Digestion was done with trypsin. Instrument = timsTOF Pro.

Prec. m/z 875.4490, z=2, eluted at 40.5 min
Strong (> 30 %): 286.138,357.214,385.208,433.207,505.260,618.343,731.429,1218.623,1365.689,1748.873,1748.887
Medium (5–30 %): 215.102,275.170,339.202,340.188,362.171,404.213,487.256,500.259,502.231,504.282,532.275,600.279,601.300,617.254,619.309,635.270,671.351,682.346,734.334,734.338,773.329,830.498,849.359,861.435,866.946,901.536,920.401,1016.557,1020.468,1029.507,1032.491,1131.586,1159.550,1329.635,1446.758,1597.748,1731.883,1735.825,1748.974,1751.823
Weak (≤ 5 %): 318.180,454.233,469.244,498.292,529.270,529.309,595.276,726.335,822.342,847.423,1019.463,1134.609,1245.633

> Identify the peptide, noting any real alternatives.
VDAVFSDDAVILTEAGK, probability 99%

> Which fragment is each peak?
215.102 b2; 275.170 y3; 286.138 b3; 318.180 internal AVF; 357.214 a4; 385.208 b4; 404.213 y4; 433.207 internal DAVF; 487.256 y5-H2O; 504.282 a5; 505.260 y5; 532.275 b5; 601.300 b6-H2O; 618.343 y6; 619.309 b6; 731.429 y7; 734.334 b7; 830.498 y8; 849.359 b8; 901.536 y9; 920.401 b9; 1016.557 y10; 1019.463 b10; 1131.586 y11; 1218.623 y12; 1245.633 b12; 1365.689 y13; 1446.758 y14-H2O

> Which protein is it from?
Methane oxygenase, PmoA family (CCNA_01600, A0A0H3C711), residues 30 to 46.

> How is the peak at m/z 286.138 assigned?
mz=286.138; ion=b3; description=the first 3 residues (VDA), charge 1+

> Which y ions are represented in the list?
y3, y4, y5, y6, y7, y8, y9, y10, y11, y12 and y13.